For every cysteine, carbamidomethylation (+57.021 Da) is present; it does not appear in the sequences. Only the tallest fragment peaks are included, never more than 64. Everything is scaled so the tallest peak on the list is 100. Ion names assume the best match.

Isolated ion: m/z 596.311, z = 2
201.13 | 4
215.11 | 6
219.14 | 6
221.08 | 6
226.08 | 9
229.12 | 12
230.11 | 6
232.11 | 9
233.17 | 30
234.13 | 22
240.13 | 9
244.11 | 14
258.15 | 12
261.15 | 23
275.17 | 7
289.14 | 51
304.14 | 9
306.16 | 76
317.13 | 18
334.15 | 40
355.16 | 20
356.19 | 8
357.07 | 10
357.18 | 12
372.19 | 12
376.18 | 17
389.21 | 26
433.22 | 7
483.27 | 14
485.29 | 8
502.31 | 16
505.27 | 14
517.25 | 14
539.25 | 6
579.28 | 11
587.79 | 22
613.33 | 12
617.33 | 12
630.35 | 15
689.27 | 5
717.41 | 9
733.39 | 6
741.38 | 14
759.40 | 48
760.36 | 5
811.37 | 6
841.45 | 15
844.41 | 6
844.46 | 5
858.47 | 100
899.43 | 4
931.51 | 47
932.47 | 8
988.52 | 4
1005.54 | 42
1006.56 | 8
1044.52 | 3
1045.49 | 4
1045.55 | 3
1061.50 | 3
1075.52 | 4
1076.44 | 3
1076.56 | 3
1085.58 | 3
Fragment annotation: 275.17 -> y2; 389.21 -> y3; 630.35 -> y5; 759.40 -> y6; 858.47 -> y7; 1005.54 -> y8; 334.15 -> b2; 433.22 -> b3; 1045.49 -> b8; 258.15 -> y2-NH3; 372.19 -> y3-NH3; 613.33 -> y5-NH3; 741.38 -> y6-H2O; 841.45 -> y7-NH3; 988.52 -> y8-NH3; 899.43 -> b7-H2O; 306.16 -> a2; 587.79 -> prec-NH3 2+; 229.12 -> int(VE); 356.19 -> int(QLN); 376.18 -> int(FVE)
Call: WFVEQLNQK
ID confidence: 99%
Explained intensity: 51%
Cleavages seen: 7 of 8
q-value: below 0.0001
Neutral mass: 1190.607 Da
Residues the ladder does not order: Q5-L6

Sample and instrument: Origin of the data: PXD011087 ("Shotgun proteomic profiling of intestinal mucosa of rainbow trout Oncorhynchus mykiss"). The sample was sourced from Oncorhynchus mykiss. Digestion of the proteins employed trypsin. The mass spectrometer used for acquisition was TripleTOF 5600.